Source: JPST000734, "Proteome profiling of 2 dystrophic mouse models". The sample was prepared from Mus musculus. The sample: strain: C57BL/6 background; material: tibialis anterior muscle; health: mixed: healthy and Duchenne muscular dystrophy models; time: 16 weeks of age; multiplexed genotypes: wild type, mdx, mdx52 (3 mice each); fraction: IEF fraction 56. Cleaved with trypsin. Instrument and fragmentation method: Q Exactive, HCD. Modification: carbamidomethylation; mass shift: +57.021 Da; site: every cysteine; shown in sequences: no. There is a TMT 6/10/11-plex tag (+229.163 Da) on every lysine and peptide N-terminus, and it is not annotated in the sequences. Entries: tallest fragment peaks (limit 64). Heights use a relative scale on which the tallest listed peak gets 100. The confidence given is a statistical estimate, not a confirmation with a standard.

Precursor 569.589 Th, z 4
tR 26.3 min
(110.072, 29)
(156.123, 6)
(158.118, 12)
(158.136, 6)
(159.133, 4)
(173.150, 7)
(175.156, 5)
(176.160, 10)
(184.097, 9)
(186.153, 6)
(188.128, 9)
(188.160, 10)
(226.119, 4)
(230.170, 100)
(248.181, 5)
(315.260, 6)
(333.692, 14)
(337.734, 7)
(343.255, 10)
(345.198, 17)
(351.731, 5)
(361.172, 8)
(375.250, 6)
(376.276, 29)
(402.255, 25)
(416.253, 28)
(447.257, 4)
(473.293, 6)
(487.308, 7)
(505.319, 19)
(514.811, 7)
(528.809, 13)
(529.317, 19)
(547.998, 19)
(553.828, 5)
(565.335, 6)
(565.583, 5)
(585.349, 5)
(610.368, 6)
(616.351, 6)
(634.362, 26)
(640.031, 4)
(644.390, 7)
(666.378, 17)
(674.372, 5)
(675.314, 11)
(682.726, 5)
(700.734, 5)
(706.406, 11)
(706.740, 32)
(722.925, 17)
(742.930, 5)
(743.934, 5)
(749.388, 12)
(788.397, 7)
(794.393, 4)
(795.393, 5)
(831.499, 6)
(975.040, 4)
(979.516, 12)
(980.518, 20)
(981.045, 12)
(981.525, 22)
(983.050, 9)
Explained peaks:
ion	m/z
y1	376.276
y2	505.319
y3	634.362
y4	749.388
y5++	553.828
y6++	610.368
y8++	722.925
y10+++	644.390
b1	345.198
b2++	351.731
b3	831.499
b3++	416.253
b5++	528.809
b6++	585.349
b8+++	547.998
y2-H2O	487.308
y3-H2O	616.351
parent-NH3++++	565.335
tag ion	230.170
parent-NH3++++ isotope	565.583
Proposed sequence: DKEPQLKN[+0.9840]EEK [confident, 99%]
Mods: deamidation on N8
Chemical formula: C89[13C]16H175N19[15N]4O31
Monoisotopic mass: 2274.3243 Da
Matched intensity: 44%
Bonds covered: 9 of 10
Residues whose order the peaks leave open: P4-Q5